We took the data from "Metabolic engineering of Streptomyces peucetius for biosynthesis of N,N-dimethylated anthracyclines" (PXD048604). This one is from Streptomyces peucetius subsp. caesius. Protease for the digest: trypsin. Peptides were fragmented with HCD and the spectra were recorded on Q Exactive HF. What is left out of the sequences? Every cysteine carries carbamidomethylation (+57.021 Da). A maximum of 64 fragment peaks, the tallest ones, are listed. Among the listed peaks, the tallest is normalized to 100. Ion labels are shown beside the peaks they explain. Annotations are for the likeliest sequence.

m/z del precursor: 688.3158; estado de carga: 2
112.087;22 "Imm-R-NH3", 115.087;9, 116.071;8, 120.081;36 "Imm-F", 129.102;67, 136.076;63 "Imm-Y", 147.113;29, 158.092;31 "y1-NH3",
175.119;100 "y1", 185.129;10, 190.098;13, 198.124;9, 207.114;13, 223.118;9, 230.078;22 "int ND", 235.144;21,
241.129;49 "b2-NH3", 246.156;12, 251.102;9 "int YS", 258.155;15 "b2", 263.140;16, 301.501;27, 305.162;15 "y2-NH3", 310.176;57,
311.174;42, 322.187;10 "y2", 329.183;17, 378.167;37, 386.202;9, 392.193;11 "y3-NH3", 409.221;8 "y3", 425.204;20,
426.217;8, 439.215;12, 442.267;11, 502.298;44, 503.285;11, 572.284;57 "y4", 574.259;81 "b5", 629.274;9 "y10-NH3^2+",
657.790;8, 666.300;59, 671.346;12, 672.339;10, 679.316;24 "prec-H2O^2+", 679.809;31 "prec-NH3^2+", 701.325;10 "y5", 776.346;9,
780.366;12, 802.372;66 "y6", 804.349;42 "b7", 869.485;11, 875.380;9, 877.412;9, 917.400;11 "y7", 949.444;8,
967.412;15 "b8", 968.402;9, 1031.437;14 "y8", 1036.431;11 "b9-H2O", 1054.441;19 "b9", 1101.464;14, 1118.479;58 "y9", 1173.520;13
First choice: TRSNDTEYSFR
Certainty: almost certain, 99%
Formula: C57H86N18O22 | Theoretical neutral mass: 1374.6164 Da | Cleavages seen: 9 of 10 | Precursor neutral mass: 1374.617 Da | Residues the ladder does not order: T1-R2